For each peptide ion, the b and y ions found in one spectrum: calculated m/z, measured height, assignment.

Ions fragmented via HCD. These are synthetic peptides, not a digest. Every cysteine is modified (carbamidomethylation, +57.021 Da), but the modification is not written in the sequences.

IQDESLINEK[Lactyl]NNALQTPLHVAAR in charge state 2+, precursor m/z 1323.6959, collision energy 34
175.119  333 y1, 242.150  247 b2, 246.156  160 y2, 317.193  407 y3,
357.177  171 b3, 416.262  289 y4, 486.219  83 b4, 553.320  355 y5,
573.251  132 b5, 686.336  163 b6, 763.457  1000 y7, 864.505  467 y8,
992.564  419 y9, 1105.648  344 y10, 1176.685  214 y11, 1242.621  62 b10,
1290.728  229 y12, 1404.771  340 y13, 1604.887  240 y14, 1733.929  101 y15,
1847.972  235 y16

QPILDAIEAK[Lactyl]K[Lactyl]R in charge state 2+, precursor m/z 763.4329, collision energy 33
175.119  344 y1, 226.119  54 b2, 339.203  130 b3, 375.235  59 y2,
575.351  111 y3, 646.388  497 y4, 775.431  810 y5, 888.515  632 y6,
959.552  854 y7, 1074.579  1000 y8, 1187.663  524 y9, 1300.747  400 y10

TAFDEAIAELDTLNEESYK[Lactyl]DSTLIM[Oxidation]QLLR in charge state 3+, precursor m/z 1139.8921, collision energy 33
173.092  291 b2, 175.119  1000 y1, 288.203  558 y2, 320.160  89 b3,
401.287  250 y3, 435.187  143 b4, 529.346  390 y4, 635.267  413 b6,
676.381  555 y5, 748.351  233 b7, 789.465  479 y6, 819.388  125 b8,
902.549  217 y7, 1003.597  145 y8, 1061.515  207 b10, 1090.629  379 y9,
1205.656  454 y10, 1405.772  344 y11

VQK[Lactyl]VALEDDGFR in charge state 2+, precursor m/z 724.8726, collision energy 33
175.119  98 y1, 228.134  244 b2, 322.187  9 y2, 379.209  427 y3,
426.198  8 y7++, 428.250  576 b3, 494.236  175 y4, 527.319  35 b4,
598.356  10 b5, 609.263  116 y5, 738.305  186 y6, 851.389  331 y7,
922.427  1000 y8, 1021.495  695 y9, 1221.611  690 y10, 1349.670  11 y11

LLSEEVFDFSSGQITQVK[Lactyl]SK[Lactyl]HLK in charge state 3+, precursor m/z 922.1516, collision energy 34
147.113  232 y1, 227.175  436 b2, 260.197  187 y2, 314.207  205 b3,
397.256  248 y3, 442.764  54 y6++, 443.250  49 b4, 572.293  94 b5,
597.372  169 y4, 671.361  55 b6, 684.404  548 y5, 755.933  109 y12++,
799.449  101 y13++, 842.965  196 y14++, 884.520  705 y6, 916.499  90 y15++,
974.013  194 y16++, 983.588  463 y7, 1047.547  301 y17++, 1097.081  87 y18++,
1111.647  378 y8, 1212.695  1000 y9, 1269.640  141 y21++, 1325.779  460 y10,
1453.837  70 y11, 1510.859  276 y12, 1597.891  264 y13, 1684.923  144 y14

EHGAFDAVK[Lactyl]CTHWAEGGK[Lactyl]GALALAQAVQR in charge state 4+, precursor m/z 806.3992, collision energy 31
175.119  264 y1, 198.087  93 b4++, 267.109  265 b2, 301.174  21 y5++,
303.178  202 y2, 324.130  25 b3, 336.693  47 y6++, 343.166  3 b9+++,
393.235  74 y7++, 395.167  43 b4, 402.246  182 y3, 428.754  34 y8++,
473.283  323 y4, 485.296  59 y9++, 514.246  52 b9++, 520.814  2 y10++,
542.236  54 b5, 549.325  3 y11++, 601.342  561 y5, 649.383  9 y12++,
657.263  70 b6, 672.379  906 y6, 728.325  49 b19+++, 785.463  1000 y7,
806.354  36 b13++, 813.378  6 b22+++, 827.368  74 b8, 856.500  829 y8,
934.905  146 b16++, 943.476  11 y25+++, 963.415  49 b17++, 969.584  204 y9,
1027.484  84 b9, 1040.621  35 y10, 1091.984  58 b19++, 1097.643  72 y11,
1187.515  39 b10, 1411.802  3 y14